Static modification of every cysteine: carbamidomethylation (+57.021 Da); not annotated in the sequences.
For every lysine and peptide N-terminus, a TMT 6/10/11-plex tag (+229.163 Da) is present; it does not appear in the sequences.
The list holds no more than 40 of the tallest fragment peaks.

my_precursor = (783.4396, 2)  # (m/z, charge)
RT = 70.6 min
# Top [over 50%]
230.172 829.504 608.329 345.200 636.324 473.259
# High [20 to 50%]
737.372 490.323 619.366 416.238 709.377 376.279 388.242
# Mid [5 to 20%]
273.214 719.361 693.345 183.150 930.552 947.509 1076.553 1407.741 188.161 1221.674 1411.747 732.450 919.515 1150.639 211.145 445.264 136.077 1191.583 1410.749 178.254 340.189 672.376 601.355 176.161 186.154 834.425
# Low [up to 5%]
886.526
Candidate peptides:
1. DAGYTPIENK, 99%
Mods: only the fixed ones | Chemical formula: C64[13C]8H114N14[15N]2O22 | Monoisotopic mass: 1564.8503 Da | Precursor mass error: +9.2 ppm | Source protein: Copper-exporting P-type ATPase (Dhaf_3727, B8FRI3) | Residues: 313-322 | Organism: Desulfitobacterium hafniense | Order not shown by the fragments: none
Fragment annotation: whole tag = 230.172, y5 = 829.504, a4 = 608.329, b1 = 345.200, b4 = 636.324, b3 = 473.259, b5 = 737.372, y2 = 490.323, y3 = 619.366, b2 = 416.238, a5 = 709.377, y1 = 376.279, a2 = 388.242, b5-H2O = 719.361, int(PI-CO) = 183.150, y6 = 930.552, b7 = 947.509, b8 = 1076.553, y9 = 1221.674, y4 = 732.450, a7 = 919.515, y8 = 1150.639, int(PI) = 211.145, a3 = 445.264, immonium Y = 136.077, int(PIE) = 340.189, y3-H2O = 601.355, b6 = 834.425

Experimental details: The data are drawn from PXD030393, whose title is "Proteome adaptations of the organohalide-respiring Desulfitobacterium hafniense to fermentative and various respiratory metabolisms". The biological source of the sample is Desulfitobacterium hafniense DCB-2. Conditions of this sample: strain: DCB-2; material: cells; extract: OFF-Gel peptide fraction; fraction: 01. Protein cleavage by trypsin. The spectra come from Orbitrap Fusion Lumos, and fragmentation was by HCD.